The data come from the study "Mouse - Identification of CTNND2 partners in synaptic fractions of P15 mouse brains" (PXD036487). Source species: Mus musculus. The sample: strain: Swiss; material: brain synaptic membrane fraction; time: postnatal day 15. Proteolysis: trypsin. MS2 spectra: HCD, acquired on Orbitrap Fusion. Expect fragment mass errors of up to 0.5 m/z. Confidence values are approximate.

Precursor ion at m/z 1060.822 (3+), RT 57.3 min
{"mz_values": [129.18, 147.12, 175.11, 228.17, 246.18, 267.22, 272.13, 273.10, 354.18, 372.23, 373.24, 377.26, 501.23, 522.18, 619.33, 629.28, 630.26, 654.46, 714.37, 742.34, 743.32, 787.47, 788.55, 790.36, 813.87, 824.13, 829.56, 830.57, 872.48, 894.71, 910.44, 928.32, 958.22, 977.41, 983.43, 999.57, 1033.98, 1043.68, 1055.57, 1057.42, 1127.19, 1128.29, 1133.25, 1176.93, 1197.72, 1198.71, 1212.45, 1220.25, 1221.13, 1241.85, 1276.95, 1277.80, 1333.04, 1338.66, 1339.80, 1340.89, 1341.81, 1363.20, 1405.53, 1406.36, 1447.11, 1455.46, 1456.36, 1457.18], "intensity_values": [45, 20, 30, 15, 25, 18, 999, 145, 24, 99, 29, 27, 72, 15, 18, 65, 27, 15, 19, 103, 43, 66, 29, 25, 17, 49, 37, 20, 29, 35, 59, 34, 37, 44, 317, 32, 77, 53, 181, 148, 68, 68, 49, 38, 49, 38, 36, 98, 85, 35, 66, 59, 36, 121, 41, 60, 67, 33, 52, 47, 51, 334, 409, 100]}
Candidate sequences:
* AYHEQLSVAEITNACFEPANQM[+15.9949]VKCDPR	0.90
Elemental formula: C135H210N38O45S3
Calculated monoisotopic mass: 3179.4474 Da
Share of listed intensity explained: 54%
Bond coverage: 10 of 27
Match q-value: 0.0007
Neutral mass: 3179.444 Da
Explained peaks: y1 at 175.11, y2 at 272.13, b3-H2O at 354.18, b3 at 372.23, b3 iso1 at 373.24, b4 at 501.23, b5 at 629.28, b5 iso1 at 630.26, b6 at 742.34, b6 iso1 at 743.32, b7 at 829.56, b7 iso1 at 830.57, b8-H2O at 910.44, b8 at 928.32, b9 at 999.57, y20(2+) at 1127.19, y22(2+) at 1220.25, y23(2+) at 1276.95, y24(2+) at 1340.89, b26(2+) at 1455.46, b13 at 1456.36, b13 iso1 at 1457.18